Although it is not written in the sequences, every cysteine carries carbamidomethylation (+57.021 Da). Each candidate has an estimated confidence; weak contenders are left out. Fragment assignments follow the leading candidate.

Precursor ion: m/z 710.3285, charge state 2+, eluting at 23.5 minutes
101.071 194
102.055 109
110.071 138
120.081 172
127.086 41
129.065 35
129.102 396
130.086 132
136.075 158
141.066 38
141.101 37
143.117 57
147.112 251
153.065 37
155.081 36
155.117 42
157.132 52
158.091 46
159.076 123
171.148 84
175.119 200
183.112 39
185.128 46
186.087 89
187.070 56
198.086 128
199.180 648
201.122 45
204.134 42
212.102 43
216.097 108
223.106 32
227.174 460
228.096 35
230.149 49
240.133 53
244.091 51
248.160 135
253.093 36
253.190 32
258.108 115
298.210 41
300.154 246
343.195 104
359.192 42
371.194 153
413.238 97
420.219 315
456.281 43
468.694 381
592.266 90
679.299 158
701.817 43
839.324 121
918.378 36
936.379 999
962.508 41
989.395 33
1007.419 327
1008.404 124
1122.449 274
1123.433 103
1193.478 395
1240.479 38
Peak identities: 175.119 [y1], 420.219 [y4], 592.266 [y6], 679.299 [y7], 839.324 [y8], 936.379 [y9], 468.694 [y9^2], 1007.419 [y10], 1122.449 [y11], 1193.478 [y12], 227.174 [b2], 298.210 [b3], 413.238 [b4], 158.091 [y1-17], 918.378 [y9-18], 199.180 [a2], 701.817 [precursor-17^2], 141.066 [int(GT-18)], 157.132 [int(LA-28)], 159.076 [int(GT)], 185.128 [int(LA)], 187.070 [int(AD)], 258.108 [int(ADA)], 300.154 [int(LAD)], 371.194 [int(LADA)]
Likeliest peptide: ILADAPCSGDGTSR, 99%
Mass error: -2.5 ppm; Share of listed intensity explained: 62%; Cleavages seen: 9 of 13; Observed mass: 1418.642 Da

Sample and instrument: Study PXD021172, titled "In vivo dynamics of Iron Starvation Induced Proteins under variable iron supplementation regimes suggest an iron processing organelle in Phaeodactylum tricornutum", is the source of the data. Organism: Phaeodactylum tricornutum. Proteolytic enzyme: trypsin. Instrument used: Q Exactive Plus.